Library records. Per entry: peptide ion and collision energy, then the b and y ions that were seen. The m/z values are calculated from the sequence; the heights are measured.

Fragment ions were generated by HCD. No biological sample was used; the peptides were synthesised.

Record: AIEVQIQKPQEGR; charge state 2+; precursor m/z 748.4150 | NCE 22
(175.1190, 0.04) (y1),(185.1284, 0.12) (b2),(232.1404, 0.26) (y2),
(314.1711, 0.28) (b3),(361.1830, 0.04) (y3),(413.2395, 0.19) (b4),
(541.2980, 0.26) (b5),(542.2989, 0.26) (y9^2),(586.2944, 1.00) (y5),
(591.8331, 0.52) (y10^2),(654.3821, 0.34) (b6),(656.3544, 0.55) (y11^2),
(712.8964, 0.08) (y12^2),(714.3893, 0.37) (y6),(782.4407, 0.23) (b7),
(842.4479, 0.57) (y7),(910.5356, 0.15) (b8),(955.5320, 0.33) (y8),
(1083.5906, 0.24) (y9),(1182.6589, 0.07) (y10),(1264.6896, 0.13) (b11),
(1311.7015, 0.06) (y11)

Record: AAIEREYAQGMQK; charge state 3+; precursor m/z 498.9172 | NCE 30
(136.0755, 0.08) (imm Y),(143.0815, 0.18) (b2),(147.1128, 0.10) (y1),
(256.1656, 0.02) (b3),(275.1714, 0.07) (y2),(406.2119, 0.03) (y3),
(463.2333, 0.21) (y4),(555.7717, 0.10) (y9^2),(591.2919, 0.09) (y5),
(620.2930, 0.46) (y10^2),(662.3290, 0.08) (y6),(670.3519, 0.06) (b6),
(676.8350, 1.00) (y11^2),(712.3536, 0.36) (y12^2),(825.3923, 0.02) (y7),
(833.4152, 0.08) (b7),(904.4523, 0.04) (b8),(954.4349, 0.01) (y8)

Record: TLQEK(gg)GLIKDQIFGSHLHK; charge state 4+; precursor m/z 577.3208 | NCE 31
(147.1128, 0.42) (y1),(215.1390, 0.95) (b2),(284.1717, 0.28) (y2),
(343.1976, 0.10) (b3),(397.2558, 0.09) (y3),(413.2219, 0.26) (y7^2),
(533.7933, 0.13) (y9^2),(591.3067, 0.28) (y10^2),(612.3477, 0.31) (y15^3),
(620.8484, 0.12) (b10^2),(621.3467, 0.24) (y5),(637.3425, 0.12) (b16^3),
(655.3542, 0.72) (y11^2),(678.3682, 0.96) (y6),(684.8777, 0.30) (b11^2),
(698.0481, 0.53) (y17^3),(711.8962, 0.26) (y12^2),(714.3781, 0.16) (b5),
(741.4197, 0.14) (b12^2),(768.4383, 0.19) (y13^2),(796.9490, 0.53) (y14^2),
(825.4366, 1.00) (y7),(918.0179, 0.18) (y15^2),(938.5207, 0.20) (y8),
(982.5392, 0.12) (y16^2)

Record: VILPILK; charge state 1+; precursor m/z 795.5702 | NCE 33
(147.1128, 0.03) (y1),(213.1598, 0.22) (b2),(260.1969, 0.25) (y2),
(326.2438, 0.10) (b3),(373.2809, 0.02) (y3),(423.2966, 0.17) (b4),
(470.3337, 1.00) (y4),(536.3807, 0.10) (b5),(583.4178, 0.18) (y5),
(649.4647, 0.03) (b6),(696.5018, 0.01) (y6)

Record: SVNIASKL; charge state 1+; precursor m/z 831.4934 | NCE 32
(187.1077, 0.15) (b2),(260.1969, 0.16) (y2),(301.1506, 1.00) (b3),
(347.2289, 0.23) (y3),(414.2347, 0.41) (b4),(418.2660, 0.25) (y4),
(485.2718, 0.17) (b5),(531.3501, 0.09) (y5),(572.3038, 0.07) (b6),
(645.3930, 0.13) (y6),(700.3988, 0.05) (b7)

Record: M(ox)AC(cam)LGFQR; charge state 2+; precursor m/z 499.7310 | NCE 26
(175.1190, 0.11) (y1),(219.0798, 0.34) (b2),(303.1775, 0.12) (y2),
(379.1104, 0.41) (b3),(390.6947, 0.22) (y6^2),(450.2459, 0.16) (y3),
(492.1945, 0.05) (b4),(507.2674, 0.93) (y4),(549.2159, 0.02) (b5),
(620.3515, 0.64) (y5),(780.3821, 1.00) (y6),(851.4193, 0.29) (y7)

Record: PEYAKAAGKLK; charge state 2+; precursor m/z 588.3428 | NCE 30
(147.1128, 0.38) (y1),(227.1026, 1.00) (b2),(260.1969, 0.31) (y2),
(390.1660, 0.38) (b3),(458.7480, 0.15) (b9^2),(461.2031, 0.23) (b4),
(475.2951, 0.46) (y9^2),(515.2900, 0.31) (b10^2),(516.3504, 0.15) (y5),
(539.8164, 0.38) (y10^2),(587.3875, 0.46) (y6),(589.2980, 0.15) (b5),
(660.3351, 0.08) (b6),(715.4825, 0.38) (y7),(731.3723, 0.08) (b7),
(786.5196, 0.38) (y8),(916.4887, 0.15) (b9),(949.5829, 0.69) (y9),
(1029.5728, 0.23) (b10),(1078.6255, 0.23) (y10)